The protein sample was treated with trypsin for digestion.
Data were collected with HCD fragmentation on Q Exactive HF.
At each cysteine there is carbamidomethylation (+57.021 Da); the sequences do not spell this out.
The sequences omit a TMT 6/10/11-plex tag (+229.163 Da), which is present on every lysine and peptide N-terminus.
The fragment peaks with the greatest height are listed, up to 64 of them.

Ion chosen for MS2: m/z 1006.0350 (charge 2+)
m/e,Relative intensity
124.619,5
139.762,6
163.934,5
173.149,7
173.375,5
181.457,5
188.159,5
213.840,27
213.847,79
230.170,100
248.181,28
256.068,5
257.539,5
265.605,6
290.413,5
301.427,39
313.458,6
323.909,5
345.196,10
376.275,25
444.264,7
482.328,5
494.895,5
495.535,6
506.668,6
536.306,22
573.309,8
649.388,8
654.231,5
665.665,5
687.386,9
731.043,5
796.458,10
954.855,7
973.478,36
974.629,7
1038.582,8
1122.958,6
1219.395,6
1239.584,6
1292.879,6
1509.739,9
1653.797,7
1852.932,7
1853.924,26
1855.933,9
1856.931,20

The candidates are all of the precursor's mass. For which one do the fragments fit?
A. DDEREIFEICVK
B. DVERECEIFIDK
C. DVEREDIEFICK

DVEREDIEFICK, option C. b and y ions with a match: 2 for A, 4 for B and 9 for C.

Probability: 99%
Ions assigned: 230.170 -> cleaved tag | 973.478 -> b6 | 376.275 -> y1 | 536.306 -> y2 | 345.196 -> b1 | 796.458 -> y4 | 649.388 -> y3 | 573.309 -> b3 | 1038.582 -> y6 | 444.264 -> b2